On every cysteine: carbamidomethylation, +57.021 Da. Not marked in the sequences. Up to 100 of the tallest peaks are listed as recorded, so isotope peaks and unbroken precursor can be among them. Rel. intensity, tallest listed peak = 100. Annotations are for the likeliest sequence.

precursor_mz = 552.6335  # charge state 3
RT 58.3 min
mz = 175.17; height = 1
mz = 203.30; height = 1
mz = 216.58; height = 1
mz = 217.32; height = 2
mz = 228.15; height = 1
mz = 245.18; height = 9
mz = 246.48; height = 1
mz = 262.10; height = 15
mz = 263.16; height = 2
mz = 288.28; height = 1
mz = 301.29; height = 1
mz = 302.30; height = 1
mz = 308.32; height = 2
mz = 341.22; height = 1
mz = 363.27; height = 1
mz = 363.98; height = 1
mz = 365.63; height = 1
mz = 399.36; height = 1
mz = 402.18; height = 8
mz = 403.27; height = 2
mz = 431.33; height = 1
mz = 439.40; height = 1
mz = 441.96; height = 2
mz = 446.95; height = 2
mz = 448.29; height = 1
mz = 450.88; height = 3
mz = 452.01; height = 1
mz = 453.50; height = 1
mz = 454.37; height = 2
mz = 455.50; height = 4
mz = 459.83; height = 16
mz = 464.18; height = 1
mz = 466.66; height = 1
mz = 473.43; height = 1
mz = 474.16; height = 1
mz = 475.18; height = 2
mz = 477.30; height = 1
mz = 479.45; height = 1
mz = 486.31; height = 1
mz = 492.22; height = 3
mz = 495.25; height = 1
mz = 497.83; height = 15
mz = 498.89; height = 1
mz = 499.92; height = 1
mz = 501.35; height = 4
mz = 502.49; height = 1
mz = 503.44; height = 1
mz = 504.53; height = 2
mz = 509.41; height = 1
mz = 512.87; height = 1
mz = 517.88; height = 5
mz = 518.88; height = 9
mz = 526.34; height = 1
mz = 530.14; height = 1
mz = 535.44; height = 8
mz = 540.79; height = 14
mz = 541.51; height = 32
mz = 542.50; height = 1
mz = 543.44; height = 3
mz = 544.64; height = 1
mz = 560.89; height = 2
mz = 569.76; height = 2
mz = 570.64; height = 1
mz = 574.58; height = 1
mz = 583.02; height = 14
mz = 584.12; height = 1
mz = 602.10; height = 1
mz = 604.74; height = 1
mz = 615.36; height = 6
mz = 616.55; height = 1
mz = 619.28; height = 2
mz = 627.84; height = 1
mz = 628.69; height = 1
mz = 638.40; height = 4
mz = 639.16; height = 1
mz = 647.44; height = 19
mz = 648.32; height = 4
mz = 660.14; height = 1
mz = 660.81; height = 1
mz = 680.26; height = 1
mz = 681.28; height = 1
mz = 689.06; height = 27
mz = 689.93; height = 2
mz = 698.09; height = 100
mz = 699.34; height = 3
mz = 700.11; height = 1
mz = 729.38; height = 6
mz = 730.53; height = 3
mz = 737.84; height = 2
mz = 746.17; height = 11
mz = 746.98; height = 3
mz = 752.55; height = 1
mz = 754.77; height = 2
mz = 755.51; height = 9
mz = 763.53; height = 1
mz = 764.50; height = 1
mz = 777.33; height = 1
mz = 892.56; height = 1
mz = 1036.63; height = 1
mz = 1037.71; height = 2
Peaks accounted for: 402.18 (y(3)+), 501.35 (y(4)+), 615.36 (y(5)+), 729.38 (y(6)+), 518.88 (y(9)++), 583.02 (y(10)++), 647.44 (y(11)++), 698.09 (y(12)++), 754.77 (y(13)++), 262.10 (b(2)+), 492.22 (b(4)+), 638.40 (y(11)-H2O++), 689.06 (y(12)-H2O++), 746.17 (y(13)-H2O++), 245.18 (b(2)-NH3+), 475.18 (b(4)-NH3+), 403.27 (y(3)+ isotope), 502.49 (y(4)+ isotope), 616.55 (y(5)+ isotope), 730.53 (y(6)+ isotope)
Top candidate: FNTEKPPLNNVNIR
Conf.: high
Theoretical neutral mass: 1654.8791 Da
Matched intensity: 55%
Bond coverage: 9 of 13
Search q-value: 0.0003
Neutral mass: 1654.879 Da

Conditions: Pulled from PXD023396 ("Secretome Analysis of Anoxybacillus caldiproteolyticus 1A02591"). organism=Thermaerobacillus caldiproteolyticus. The sample: strain: 1A02591; material: culture supernatant (secretome); medium: casein medium (0.3% casein, 0.2% yeast extract, artificial seawater, pH 7.5); time: 12 h growth at 55°C; extract: TCA/acetone precipitated proteins, trypsin digest; genome: JAEILW000000000. Protein cleavage by trypsin. MS/MS on LTQ Orbitrap Elite, fragmentation by CID. MS2 resolution: low (0.5 m/z tolerance).